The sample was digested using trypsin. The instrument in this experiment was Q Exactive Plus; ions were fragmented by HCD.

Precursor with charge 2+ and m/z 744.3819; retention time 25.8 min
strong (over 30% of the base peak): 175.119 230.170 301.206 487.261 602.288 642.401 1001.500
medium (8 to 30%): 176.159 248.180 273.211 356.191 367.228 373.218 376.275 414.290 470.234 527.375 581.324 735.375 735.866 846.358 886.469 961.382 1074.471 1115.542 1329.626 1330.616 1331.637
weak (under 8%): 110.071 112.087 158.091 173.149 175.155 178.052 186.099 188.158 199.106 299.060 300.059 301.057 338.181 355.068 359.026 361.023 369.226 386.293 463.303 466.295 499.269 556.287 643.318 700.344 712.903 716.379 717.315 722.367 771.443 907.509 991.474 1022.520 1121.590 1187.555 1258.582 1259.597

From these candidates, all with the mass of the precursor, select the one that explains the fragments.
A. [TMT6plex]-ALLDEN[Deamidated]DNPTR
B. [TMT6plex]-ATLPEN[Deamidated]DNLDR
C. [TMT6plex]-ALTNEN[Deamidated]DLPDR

Choice A, [TMT6plex]-ALLDEN[Deamidated]DNPTR. The b and y ion matches total 17 for A, 3 for B and 5 for C.

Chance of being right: 99%
Marked peaks: {"112.087": "Imm-R-NH3", "158.091": "y1-NH3", "175.119": "y1", "199.106": "internal PT", "230.170": "cleaved tag", "273.211": "a1", "301.206": "b1", "356.191": "y3-NH3", "373.218": "y3", "386.293": "a2", "414.290": "b2", "470.234": "y4-NH3", "487.261": "y4", "527.375": "b3", "602.288": "y5", "642.401": "b4", "717.315": "y6", "735.375": "precursor-H2O++", "735.866": "precursor-NH3++", "771.443": "b5", "846.358": "y7", "886.469": "b6", "961.382": "y8", "1001.500": "b7", "1074.471": "y9", "1115.542": "b8", "1187.555": "y10"}